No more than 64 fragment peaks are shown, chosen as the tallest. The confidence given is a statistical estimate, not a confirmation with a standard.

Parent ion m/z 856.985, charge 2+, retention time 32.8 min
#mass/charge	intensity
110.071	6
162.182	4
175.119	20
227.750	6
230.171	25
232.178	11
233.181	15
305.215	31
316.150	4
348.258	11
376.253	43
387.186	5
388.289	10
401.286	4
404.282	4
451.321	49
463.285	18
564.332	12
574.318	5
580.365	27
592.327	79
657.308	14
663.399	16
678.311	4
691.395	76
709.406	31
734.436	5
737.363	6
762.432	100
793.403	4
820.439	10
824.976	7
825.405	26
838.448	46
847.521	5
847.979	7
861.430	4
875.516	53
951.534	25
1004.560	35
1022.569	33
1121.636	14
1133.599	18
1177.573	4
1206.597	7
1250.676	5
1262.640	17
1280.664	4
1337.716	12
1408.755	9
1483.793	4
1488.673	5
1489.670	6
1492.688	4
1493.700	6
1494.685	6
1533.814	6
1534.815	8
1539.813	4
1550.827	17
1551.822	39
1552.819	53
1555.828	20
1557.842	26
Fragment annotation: 451.321 is y1 | 580.365 is y2 | 709.406 is y3 | 838.448 is y4 | 951.534 is y5 | 1022.569 is y6 | 1121.636 is y7 | 1250.676 is y8 | 1337.716 is y9 | 376.253 is b1 | 463.285 is b2 | 592.327 is b3 | 691.395 is b4 | 762.432 is b5 | 875.516 is b6 | 1004.560 is b7 | 1133.599 is b8 | 1262.640 is b9 | 820.439 is y4-H2O | 574.318 is b3-H2O | 348.258 is a1 | 564.332 is a3 | 663.399 is a4 | 734.436 is a5 | 847.521 is a6 | 847.979 is precursor-H2O^2+ | 316.150 is int. SEV | 387.186 is int. SEVA | 305.215 is intact tag
Proposed peptide: [TMTpro]-ASEVAIEEEK[TMTpro] (0.99)
Molecular formula: C62[13C]14H127N13[15N]4O26
Intensity explained: 66%
Bond coverage: 9 of 9
From protein: Deoxynucleotidyltransferase terminal-interacting protein 2 (DNTTIP2, Q5QJE6)
Protein's organism: Homo sapiens
Measured neutral mass: 1711.955 Da
Stretches of unproven order: none

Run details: Sample source (organism): Homo sapiens. The sample: material: cells. Proteins were subjected to digestion with trypsin. Fragmented by HCD.